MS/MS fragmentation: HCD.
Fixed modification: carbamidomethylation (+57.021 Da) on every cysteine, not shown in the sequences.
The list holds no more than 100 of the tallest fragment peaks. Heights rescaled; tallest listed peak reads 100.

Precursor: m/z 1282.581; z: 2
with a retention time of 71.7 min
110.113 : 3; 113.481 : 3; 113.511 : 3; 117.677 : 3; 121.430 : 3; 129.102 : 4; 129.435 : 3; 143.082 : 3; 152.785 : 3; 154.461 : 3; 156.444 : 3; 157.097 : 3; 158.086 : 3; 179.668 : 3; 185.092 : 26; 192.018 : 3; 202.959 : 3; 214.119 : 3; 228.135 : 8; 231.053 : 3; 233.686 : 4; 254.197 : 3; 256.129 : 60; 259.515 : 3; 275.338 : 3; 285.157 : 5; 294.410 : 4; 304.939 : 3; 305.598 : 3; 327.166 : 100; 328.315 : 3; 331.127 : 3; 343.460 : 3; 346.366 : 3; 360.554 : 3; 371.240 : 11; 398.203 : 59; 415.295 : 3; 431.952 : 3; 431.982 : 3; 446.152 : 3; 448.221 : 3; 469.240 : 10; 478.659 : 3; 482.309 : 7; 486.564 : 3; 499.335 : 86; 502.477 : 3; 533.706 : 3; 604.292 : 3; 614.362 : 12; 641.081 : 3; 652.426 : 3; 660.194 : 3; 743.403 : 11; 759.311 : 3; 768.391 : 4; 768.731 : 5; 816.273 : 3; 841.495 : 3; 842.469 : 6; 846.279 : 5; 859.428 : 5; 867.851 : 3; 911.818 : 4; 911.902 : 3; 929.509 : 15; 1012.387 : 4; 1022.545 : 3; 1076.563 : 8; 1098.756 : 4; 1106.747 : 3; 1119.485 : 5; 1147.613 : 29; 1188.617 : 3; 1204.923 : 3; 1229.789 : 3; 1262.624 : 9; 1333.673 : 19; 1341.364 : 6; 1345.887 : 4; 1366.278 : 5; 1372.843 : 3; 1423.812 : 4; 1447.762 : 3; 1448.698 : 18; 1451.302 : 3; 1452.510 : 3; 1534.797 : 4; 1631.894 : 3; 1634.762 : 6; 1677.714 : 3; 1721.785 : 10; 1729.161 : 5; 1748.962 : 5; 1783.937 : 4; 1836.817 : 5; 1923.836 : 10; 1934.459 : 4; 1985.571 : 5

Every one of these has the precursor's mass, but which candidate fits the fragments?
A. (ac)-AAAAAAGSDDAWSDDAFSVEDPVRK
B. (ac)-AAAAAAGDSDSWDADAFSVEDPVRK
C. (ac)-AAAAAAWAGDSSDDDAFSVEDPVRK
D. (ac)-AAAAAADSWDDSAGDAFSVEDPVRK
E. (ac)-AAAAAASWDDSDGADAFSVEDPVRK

The answer is B. The counts of b and y ions that match are 16 for A, 20 for B, 14 for C, 14 for D and 16 for E.

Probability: 0.99
Peak labels: {"y4": 499.34, "y5": 614.36, "y6": 743.40, "y7": 842.47, "y8": 929.51, "y9": 1076.56, "y10": 1147.61, "y11": 1262.62, "y12": 1333.67, "y13": 1448.70, "y14": 1634.76, "y15": 1721.79, "y16": 1836.82, "y17": 1923.84, "y21++": 1119.49, "b2": 185.09, "b3": 256.13, "b4": 327.17, "b5": 398.20, "b6": 469.24, "y1-H2O": 129.10, "y4-NH3": 482.31, "a2": 157.10, "a3": 228.14, "internal AA": 143.08, "internal AAA": 214.12, "internal AAAA": 285.16, "internal AGDS": 331.13}